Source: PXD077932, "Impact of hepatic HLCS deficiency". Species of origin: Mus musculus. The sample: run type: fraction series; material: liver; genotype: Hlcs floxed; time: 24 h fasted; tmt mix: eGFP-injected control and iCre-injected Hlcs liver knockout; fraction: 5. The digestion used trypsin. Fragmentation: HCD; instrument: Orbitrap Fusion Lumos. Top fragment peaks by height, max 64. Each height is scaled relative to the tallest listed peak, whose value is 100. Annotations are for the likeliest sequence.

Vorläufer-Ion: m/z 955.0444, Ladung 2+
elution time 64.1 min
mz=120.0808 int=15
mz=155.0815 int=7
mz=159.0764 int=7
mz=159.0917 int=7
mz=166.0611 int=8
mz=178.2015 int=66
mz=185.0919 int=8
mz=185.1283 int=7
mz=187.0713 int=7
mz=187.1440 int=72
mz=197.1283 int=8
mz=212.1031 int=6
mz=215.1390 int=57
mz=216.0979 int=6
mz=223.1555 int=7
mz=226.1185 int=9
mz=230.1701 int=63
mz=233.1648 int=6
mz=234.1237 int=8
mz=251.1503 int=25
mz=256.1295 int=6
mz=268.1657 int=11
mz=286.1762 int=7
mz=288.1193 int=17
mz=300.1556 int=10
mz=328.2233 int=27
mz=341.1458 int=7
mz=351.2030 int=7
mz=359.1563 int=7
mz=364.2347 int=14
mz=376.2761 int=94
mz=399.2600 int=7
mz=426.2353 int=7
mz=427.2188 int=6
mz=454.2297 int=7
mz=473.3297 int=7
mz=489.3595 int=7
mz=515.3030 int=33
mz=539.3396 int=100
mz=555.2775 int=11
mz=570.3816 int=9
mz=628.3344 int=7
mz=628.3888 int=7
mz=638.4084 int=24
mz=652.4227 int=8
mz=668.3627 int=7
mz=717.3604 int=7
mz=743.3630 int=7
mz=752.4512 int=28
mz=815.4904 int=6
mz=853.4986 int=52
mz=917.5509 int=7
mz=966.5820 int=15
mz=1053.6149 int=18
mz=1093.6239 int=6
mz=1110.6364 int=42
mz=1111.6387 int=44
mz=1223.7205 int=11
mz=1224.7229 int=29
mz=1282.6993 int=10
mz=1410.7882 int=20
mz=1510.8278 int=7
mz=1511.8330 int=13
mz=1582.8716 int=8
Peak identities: 376.28 y1, 539.34 y2, 638.41 y3, 752.45 y4, 853.50 y5, 966.58 y6, 1053.61 y7, 1110.64 y8, 1223.72 y9, 1510.83 y12, 215.14 b2, 328.22 b3, 399.26 b4, 197.13 b2-18, 668.36 b7-18, 187.14 a2, 159.08 TG internal, 185.13 LA internal, 187.07 GE internal, 216.10 TN internal, 268.17 LAT-18 internal, 286.18 LAT internal, 288.12 TGE internal, 300.16 GEL internal, 359.16 ATGE internal, 230.17 whole tag, 1111.64 y8 iso1
Likeliest peptide: TILATGELGSLTNVYK[+229.1629] (confidence 0.99)
Modifications: a TMT 6/10/11-plex tag on K16 | Molecular formula: C83[13C]4H146N19[15N]O27 | Backbone bonds with an ion: 12 of 15 | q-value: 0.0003 | Organism: Mus musculus | Measured neutral mass: 1908.074 Da | Residues whose order the peaks leave open: T1-I2, T5-E7